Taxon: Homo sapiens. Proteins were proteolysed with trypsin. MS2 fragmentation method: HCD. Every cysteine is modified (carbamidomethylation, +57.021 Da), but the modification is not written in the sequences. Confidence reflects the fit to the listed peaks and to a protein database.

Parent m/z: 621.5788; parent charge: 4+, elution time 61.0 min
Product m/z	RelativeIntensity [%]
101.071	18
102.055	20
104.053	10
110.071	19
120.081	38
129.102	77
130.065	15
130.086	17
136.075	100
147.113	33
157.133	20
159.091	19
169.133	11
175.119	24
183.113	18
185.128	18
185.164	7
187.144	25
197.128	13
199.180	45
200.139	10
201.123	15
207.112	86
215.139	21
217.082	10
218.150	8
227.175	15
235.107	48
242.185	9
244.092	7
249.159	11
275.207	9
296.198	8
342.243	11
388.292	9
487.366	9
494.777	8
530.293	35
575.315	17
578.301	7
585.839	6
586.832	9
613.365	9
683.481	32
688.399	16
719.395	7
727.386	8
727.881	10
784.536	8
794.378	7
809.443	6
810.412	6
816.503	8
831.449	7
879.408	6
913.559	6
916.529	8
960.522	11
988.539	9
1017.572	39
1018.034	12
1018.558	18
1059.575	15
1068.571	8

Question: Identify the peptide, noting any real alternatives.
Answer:
- AYITDGGLNHVWDQETPVVLKK - 99%

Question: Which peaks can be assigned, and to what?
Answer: 136.075 immonium Y | 207.112 a2 | 129.102 y1-H2O | 235.107 b2 | 147.113 y1 | 683.481 y6 | 102.055 immonium E | 159.091 immonium W | 110.071 immonium H | 101.071 immonium Q | 130.086 y1-NH3 | 1018.034 y18++ | 960.522 y17++ | 342.243 y6++ | 275.207 y2 | 487.366 y4 | 388.292 y3 | 784.536 y7 | 1068.571 y19++ | 296.198 PVV internal | 913.559 y8

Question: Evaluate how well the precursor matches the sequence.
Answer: The calculated value is m/z 621.5787, and the resulting error is +0.2 ppm.

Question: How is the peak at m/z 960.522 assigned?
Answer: The m/z 960.522 peak is y17++, meaning the last 17 residues (GGLNHVWDQETPVVLKK), charge 2+.

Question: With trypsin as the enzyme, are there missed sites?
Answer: 1 found, after K21.